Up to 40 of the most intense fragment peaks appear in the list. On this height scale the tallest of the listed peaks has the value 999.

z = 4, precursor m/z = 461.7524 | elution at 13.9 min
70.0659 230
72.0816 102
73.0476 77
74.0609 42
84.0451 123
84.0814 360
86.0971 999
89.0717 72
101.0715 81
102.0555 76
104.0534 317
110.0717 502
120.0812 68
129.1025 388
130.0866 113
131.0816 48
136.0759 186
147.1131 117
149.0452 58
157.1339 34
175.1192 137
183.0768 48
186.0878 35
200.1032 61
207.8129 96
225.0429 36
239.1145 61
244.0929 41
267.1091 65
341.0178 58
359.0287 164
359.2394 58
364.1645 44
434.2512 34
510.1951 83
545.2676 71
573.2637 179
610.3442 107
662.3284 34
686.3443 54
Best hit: ASREEILAQAKENEKK - 0.60
Identified fragments: [(86.0971, "L/I immonium"), (129.1025, "y1-H2O"), (84.0814, "K-NH3 immonium"), (573.2637, "b5"), (84.0451, "E-H2O immonium"), (147.1131, "y1"), (130.0866, "y1-NH3"), (101.0715, "Q immonium"), (102.0555, "E immonium"), (545.2676, "a5"), (686.3443, "b6"), (131.0816, "a2"), (74.0609, "y1(2+)")]

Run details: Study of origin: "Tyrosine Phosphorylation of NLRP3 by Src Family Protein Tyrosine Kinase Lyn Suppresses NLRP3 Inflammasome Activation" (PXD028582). Source organism: Mus musculus. The sample was digested using trypsin. Run on Q Exactive HF.